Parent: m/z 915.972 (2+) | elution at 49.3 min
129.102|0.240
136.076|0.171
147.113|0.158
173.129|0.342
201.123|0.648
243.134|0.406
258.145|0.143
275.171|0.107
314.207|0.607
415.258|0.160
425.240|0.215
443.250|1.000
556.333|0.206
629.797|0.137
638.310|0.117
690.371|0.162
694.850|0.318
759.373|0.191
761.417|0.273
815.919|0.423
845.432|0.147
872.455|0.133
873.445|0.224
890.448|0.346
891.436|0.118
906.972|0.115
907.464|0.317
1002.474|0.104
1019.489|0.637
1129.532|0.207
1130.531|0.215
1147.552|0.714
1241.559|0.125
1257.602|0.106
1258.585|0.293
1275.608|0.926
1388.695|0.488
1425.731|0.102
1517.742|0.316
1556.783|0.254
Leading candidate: SLLEIQQEEARQMQK (confident, 99%)
PTMs: none | Molecular formula: C76H131N23O27S | Calculated mass: 1829.9305 Da | Observed mass: 1829.929 Da | Residues the ladder does not order: R11-Q12
Assigned peaks:
y1-H2O+ 129.102
y1+ 147.113
a2+ 173.129
b2+ 201.123
internal LE 243.134
y2-NH3+ 258.145
y2+ 275.171
b3+ 314.207
a4+ 415.258
b4-H2O+ 425.240
b4+ 443.250
b5+ 556.333
y10-NH3++ 629.797
y10++ 638.310
y5+ 690.371
y11++ 694.850
y12++ 759.373
y6+ 761.417
y13++ 815.919
y14++ 872.455
y7+ 890.448
precursor-H2O++ 906.972
precursor-NH3++ 907.464
y8-NH3+ 1002.474
y8+ 1019.489
y9-H2O+ 1129.532
y9-NH3+ 1130.531
y9+ 1147.552
y10-H2O+ 1257.602
y10-NH3+ 1258.585
y10+ 1275.608
y11+ 1388.695
b12+ 1425.731
y12+ 1517.742
b13+ 1556.783

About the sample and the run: Taxonomy: Mus musculus. Sample details: strain: NRAS-mutated mouse melanoma cells; material: cultured melanoma cells; medium: HAM F-12 with 10% fetal bovine serum; extract: anti-ARAF immunoprecipitation, on-bead tryptic digest. The digest was prepared with trypsin. Instrument: Q Exactive HF-X; fragmentation: HCD.